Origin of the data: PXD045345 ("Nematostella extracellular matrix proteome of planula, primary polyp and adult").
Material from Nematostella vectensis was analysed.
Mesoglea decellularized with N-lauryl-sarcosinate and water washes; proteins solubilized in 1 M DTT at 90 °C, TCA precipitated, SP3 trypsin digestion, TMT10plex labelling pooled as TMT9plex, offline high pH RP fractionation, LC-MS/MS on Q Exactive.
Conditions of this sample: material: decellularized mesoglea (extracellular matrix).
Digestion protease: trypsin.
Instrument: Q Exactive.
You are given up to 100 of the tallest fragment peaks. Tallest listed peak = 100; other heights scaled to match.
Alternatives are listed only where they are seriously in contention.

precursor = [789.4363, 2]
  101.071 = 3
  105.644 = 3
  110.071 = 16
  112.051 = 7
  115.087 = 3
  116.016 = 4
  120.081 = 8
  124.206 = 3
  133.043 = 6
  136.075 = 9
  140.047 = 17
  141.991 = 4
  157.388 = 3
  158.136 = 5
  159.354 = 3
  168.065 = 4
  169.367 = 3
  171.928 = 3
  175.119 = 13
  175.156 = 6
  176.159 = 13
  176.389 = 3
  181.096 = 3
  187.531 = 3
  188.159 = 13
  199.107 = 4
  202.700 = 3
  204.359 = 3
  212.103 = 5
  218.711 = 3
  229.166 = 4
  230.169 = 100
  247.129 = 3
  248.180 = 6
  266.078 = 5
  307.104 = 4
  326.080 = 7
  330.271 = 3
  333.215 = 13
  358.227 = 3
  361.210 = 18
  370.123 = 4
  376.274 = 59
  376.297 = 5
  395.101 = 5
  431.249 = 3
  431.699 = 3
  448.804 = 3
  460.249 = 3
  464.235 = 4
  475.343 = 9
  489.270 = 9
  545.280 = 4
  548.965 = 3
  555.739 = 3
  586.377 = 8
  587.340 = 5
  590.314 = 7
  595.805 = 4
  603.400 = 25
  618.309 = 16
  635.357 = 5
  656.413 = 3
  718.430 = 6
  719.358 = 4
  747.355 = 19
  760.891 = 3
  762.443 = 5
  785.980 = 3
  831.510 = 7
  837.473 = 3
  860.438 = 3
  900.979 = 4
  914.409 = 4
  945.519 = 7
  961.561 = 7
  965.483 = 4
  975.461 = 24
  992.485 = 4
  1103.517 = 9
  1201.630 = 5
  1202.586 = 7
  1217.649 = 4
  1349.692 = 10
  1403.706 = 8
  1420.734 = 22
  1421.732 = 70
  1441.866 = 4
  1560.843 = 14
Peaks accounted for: imm Q at 101.071 | cleaved tag at 230.169 | a1 at 333.215 | b1 at 361.210 | y1 at 376.274 | y2 at 475.343 | b2 at 489.270 | y3-NH3 at 586.377 | a3 at 590.314 | y3 at 603.400 | b3 at 618.309 | y4 at 718.430 | a4 at 719.358 | b4 at 747.355 | y5 at 831.510 | b5 at 860.438 | b6 at 975.461 | b7 at 1103.517 | b8 at 1202.586 | y8 at 1217.649
Assignment: [TMT6plex]-MQEELDQVK[TMT6plex], firm
Elemental formula: C62[13C]8H118N14[15N]2O22S
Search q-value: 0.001
From protein: Myosin motor domain-containing protein (NEMVEDRAFT_v1g60683, A7RUF8)
Protein positions: 485-493
Species: Nematostella vectensis
Specificity: one end was not made by the enzyme
Order not shown by the fragments: none